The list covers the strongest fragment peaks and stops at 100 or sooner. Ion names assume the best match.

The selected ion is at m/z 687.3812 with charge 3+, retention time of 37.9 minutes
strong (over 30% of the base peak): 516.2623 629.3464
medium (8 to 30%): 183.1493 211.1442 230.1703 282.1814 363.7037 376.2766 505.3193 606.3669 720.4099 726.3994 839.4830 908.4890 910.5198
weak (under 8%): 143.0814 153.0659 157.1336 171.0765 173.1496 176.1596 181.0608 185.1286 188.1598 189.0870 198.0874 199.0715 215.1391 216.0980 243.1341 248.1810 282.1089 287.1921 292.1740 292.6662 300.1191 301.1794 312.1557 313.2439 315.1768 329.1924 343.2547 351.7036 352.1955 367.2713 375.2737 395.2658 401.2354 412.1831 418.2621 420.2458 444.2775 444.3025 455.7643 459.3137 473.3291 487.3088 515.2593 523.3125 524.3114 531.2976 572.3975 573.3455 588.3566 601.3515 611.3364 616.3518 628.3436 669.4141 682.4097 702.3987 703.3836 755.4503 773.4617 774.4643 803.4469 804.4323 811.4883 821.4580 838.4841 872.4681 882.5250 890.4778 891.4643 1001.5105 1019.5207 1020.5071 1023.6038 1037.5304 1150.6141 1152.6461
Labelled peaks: 376.2766 -> y1 +K(+229.16), 505.3193 -> y2 +E, 606.3669 -> y3 +T, 720.4099 -> y4 +N, 821.4580 -> y5 +T, 908.4890 -> y6 +S, 1037.5304 -> y7 +E, 1150.6141 -> y8 +L, 611.3364 -> y9^2+ +A, 287.1921 -> b1 +(+229.16)-G, 401.2354 -> b2 +N, 516.2623 -> b3 +D, 629.3464 -> b4 +I, 726.3994 -> b5 +P, 839.4830 -> b6 +L, 910.5198 -> b7 +A, 1023.6038 -> b8 +L, 1152.6461 -> b9 +E, 487.3088 -> y2-H2O, 588.3566 -> y3-H2O, 702.3987 -> y4-H2O, 703.3836 -> y4-NH3, 351.7036 -> y4-H2O^2+, 352.1955 -> y4-NH3^2+, 803.4469 -> y5-H2O, 804.4323 -> y5-NH3, 890.4778 -> y6-H2O, 891.4643 -> y6-NH3, 1019.5207 -> y7-H2O, 1020.5071 -> y7-NH3, 601.3515 -> a4, 811.4883 -> a6, 882.5250 -> a7, 157.1336 -> int(LA-CO), 171.0765 -> int(ST-H2O), 183.1493 -> int(IP-CO), 185.1286 -> int(LA), 189.0870 -> int(ST), 198.0874 -> int(TN-H2O), 211.1442 -> int(IP), 215.1391 -> int(LE-CO), 216.0980 -> int(TN), 243.1341 -> int(LE), 282.1814 -> int(PLA), 395.2658 -> int(IPLA), 524.3114 -> int(PLALE), 230.1703 -> intact tag
Suggested sequence: (+229.16)-GNDIPLALESTNTEK(+229.16)
How sure: confident
Mods: a TMT 6/10/11-plex tag on the N-terminus and a TMT 6/10/11-plex tag on K15
Molecular formula: C83[13C]8H152N20[15N]2O31
Theoretical neutral mass: 2059.1203 Da
Mass error: +0.7 ppm
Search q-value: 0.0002
Neutral mass: 2059.122 Da
Order not shown by the fragments: none

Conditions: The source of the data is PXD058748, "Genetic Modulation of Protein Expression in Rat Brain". The sample was obtained from Rattus norvegicus. Sample details: material: whole brain. Protease for the digest: trypsin. Instrument: Orbitrap Fusion, HCD.